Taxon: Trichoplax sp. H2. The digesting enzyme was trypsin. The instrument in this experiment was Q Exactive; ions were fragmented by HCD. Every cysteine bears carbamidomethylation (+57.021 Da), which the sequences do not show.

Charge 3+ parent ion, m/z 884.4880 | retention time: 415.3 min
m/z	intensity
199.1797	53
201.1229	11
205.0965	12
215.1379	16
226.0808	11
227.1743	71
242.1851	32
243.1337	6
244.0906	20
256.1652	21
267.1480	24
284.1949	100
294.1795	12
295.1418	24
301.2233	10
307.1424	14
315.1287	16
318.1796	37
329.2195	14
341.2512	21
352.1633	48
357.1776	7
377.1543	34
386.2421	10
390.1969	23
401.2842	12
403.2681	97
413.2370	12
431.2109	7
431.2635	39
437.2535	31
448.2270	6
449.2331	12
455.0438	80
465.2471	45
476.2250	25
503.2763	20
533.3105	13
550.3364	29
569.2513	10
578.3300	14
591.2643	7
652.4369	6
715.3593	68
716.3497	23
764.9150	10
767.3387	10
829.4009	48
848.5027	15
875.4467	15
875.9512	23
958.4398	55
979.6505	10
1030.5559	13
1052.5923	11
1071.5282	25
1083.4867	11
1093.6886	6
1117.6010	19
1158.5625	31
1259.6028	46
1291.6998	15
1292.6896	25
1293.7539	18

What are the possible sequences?
IKVPTITLINEAVTSLENPDLNEK
Posterior probability: 0.99

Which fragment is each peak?
242.1851 b2; 315.1287 internal NEA; 341.2512 b3; 357.1776 internal INE; 390.1969 y3; 413.2370 internal PTIT; 431.2109 internal TSLE; 503.2763 y4; 569.2513 internal PDLNE; 652.4369 b6; 715.3593 y6; 829.4009 y7; 958.4398 y8; 979.6505 b9; 1071.5282 y9; 1093.6886 b10; 1158.5625 y10; 1259.6028 y11

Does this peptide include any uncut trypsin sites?
Missed cleavages: 1; C-terminal to K2.

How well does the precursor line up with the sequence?
Using the theoretical m/z of 884.4882, one obtains an error of -0.3 ppm.

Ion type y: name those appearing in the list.
y3, y4, y6, y7, y8, y9, y10 and y11.